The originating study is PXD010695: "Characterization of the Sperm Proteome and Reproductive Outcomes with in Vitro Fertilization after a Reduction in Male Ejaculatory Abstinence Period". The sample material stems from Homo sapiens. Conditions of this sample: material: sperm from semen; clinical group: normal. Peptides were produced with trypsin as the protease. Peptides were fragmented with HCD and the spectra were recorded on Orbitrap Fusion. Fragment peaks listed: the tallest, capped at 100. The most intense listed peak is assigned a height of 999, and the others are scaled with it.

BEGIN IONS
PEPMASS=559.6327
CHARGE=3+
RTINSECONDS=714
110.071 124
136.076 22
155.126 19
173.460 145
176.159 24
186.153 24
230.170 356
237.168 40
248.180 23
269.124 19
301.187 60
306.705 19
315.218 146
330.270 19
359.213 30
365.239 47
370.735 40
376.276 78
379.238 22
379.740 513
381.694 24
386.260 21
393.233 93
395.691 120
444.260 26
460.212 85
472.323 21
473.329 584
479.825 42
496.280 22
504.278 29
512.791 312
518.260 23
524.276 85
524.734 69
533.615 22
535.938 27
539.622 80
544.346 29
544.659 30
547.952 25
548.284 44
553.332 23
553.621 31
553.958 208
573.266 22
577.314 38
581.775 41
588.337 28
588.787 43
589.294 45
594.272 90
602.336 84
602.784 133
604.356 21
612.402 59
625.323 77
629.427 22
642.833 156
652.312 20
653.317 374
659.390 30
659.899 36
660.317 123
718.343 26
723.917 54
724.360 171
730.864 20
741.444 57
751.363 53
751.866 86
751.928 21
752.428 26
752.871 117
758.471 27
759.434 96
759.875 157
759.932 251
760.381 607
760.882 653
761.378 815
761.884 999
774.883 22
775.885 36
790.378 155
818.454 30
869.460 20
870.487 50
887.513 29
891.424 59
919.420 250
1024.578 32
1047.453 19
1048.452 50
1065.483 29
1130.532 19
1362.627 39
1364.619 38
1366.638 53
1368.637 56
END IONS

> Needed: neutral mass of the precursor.
Neutral mass: 1675.876 Da; formula: (m/z − 1.00728) × 3.

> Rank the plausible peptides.
- [TMT6plex]-YMEHEERPK[TMT6plex] - 99%

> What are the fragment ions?
110.071 = H immonium | 136.076 = Y immonium | 230.170 = cleaved tag | 237.168 = y2++ | 306.705 = y3-NH3++ | 315.218 = y3++ | 365.239 = a1+ | 370.735 = y4-H2O++ | 376.276 = y1+ | 379.740 = y4++ | 393.233 = b1+ | 395.691 = b4++ | 444.260 = y5++ | 460.212 = b5++ | 473.329 = y2+ | 496.280 = a2+ | 504.278 = y6-NH3++ | 512.791 = y6++ | 524.276 = b2+ | 524.734 = b6++ | 553.958 = prec-NH3+++ | 577.314 = y7++ | 594.272 = b7-NH3++ | 602.784 = b7++ | 612.402 = y3-NH3+ | 625.323 = a3+ | 629.427 = y3+ | 642.833 = y8++ | 653.317 = b3+ | 741.444 = y4-NH3+ | 758.471 = y4+ | 790.378 = b4+ | 870.487 = y5-NH3+ | 887.513 = y5+ | 891.424 = a5+ | 919.420 = b5+ | 1024.578 = y6+ | 1048.452 = b6+

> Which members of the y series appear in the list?
y1, y2, y3, y4, y5, y6, y7 and y8.

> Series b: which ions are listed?
b1, b2, b3, b4, b5, b6 and b7.

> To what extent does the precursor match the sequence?
The calculated m/z comes out at 559.6325, for an error of +0.3 ppm.

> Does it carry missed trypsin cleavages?
Zero.